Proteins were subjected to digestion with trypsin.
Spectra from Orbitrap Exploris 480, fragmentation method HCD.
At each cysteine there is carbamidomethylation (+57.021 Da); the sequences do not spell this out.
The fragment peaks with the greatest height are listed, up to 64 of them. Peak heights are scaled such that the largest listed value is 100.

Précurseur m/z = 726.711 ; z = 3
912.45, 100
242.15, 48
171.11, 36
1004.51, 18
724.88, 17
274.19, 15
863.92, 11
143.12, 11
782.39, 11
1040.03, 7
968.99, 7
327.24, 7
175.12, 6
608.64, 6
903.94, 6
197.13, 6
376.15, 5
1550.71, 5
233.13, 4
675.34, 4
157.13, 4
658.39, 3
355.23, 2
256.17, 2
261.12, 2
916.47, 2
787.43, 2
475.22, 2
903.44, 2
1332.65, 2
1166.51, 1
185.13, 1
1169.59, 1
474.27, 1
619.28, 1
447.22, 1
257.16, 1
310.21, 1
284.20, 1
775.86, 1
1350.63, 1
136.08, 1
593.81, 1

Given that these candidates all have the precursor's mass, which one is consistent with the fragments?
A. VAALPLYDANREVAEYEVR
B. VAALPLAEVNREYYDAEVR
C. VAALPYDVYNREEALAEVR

Which one? C, VAALPYDVYNREEALAEVR. Count the b and y ions that match: 10 for A, 11 for B and 18 for C.

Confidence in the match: confident
Peak assignments:
Y immonium 136.08
a2 143.12
internal-AL-CO 157.13
b2 171.11
y1 175.12
internal-AL 185.13
internal-PY-CO 233.13
b3 242.15
internal-AAL 256.17
y2-NH3 257.16
internal-PY 261.12
y2 274.19
a4 327.24
b4 355.23
internal-PYD 376.15
y4 474.27
internal-PYDV 475.22
y10^2 593.81
y6 658.39
y11^2 675.34
y12^2 724.88
y13^2 782.39
y7 787.43
y14^2 863.92
y15-H2O^2 903.44
y15-NH3^2 903.94
y15^2 912.45
y8 916.47
y16^2 968.99
y17^2 1004.51
y18^2 1040.03
y10-NH3 1169.59
y11-NH3 1332.65